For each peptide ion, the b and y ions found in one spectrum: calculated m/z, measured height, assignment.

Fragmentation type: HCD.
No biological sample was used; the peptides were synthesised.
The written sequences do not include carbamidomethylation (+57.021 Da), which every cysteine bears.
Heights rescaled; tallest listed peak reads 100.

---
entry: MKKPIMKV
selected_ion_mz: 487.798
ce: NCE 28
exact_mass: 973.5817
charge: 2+
Mz: [118.09, 246.18, 260.14, 377.22, 429.26, 587.36, 598.37, 715.45, 729.41, 843.55]
RelativeIntensity: [19, 38, 66, 10, 70, 99, 38, 100, 40, 31]
assignment: ["y1", "y2", "b2", "y3", "b7++", "y5", "b5", "y6", "b6", "y7"]

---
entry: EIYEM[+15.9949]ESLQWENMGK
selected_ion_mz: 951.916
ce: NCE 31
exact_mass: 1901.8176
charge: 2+
Mz: [147.11, 204.13, 243.13, 335.17, 406.20, 449.22, 535.24, 578.26, 764.34, 892.40, 1005.48, 1011.43, 1092.51, 1221.56, 1368.59]
RelativeIntensity: [6, 55, 34, 37, 8, 70, 7, 72, 100, 56, 39, 10, 61, 40, 28]
assignment: ["y1", "y2", "b2", "y3", "b3", "y4", "b4", "y5", "y6", "y7", "y8", "b8", "y9", "y10", "y11"]

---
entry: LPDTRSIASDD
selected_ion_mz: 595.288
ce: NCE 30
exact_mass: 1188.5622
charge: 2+
Mz: [134.04, 211.14, 249.07, 326.17, 335.68, 336.10, 392.22, 407.14, 427.74, 471.26, 528.77, 538.75, 583.32, 670.35, 763.36, 783.44, 854.47, 864.41, 941.51, 979.43, 1056.53, 1076.49]
RelativeIntensity: [8, 7, 24, 3, 4, 12, 2, 8, 3, 3, 16, 100, 2, 9, 2, 11, 16, 14, 8, 25, 4, 30]
assignment: ["y1", "b2", "y2", "b3", "b6++", "y3", "b7++", "y4", "b8++", "b9++", "b10++", "y10++", "b5", "b6", "y7", "b7", "b8", "y8", "b9", "y9", "b10", "y10"]

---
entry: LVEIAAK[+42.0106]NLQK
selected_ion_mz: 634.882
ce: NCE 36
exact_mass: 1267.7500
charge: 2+
Mz: [147.11, 213.16, 275.17, 342.20, 372.22, 388.26, 455.29, 502.30, 672.40, 743.44, 814.48, 881.51, 927.56, 1056.60]
RelativeIntensity: [22, 100, 14, 59, 2, 20, 2, 38, 31, 45, 80, 2, 25, 30]
assignment: ["y1", "b2", "y2", "b3", "y6++", "y3", "b4", "y4", "y5", "y6", "y7", "b8", "y8", "y9"]

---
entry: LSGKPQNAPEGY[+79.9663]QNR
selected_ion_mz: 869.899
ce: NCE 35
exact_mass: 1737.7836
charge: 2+
Mz: [175.12, 201.12, 289.16, 386.24, 417.22, 472.19, 483.29, 611.35, 660.25, 677.28, 717.27, 725.39, 741.33, 769.84, 796.43, 813.36, 846.31, 943.37, 1014.40, 1128.45, 1353.56]
RelativeIntensity: [8, 2, 4, 7, 1, 2, 4, 4, 5, 22, 23, 4, 4, 5, 6, 5, 4, 100, 29, 31, 74]
assignment: ["y1", "b2", "y2", "b4", "y3", "y7++", "b5", "b6", "y4", "y11++", "y5", "b7", "y12++", "y13++", "b8", "y14++", "y6", "y7", "y8", "y9", "y11"]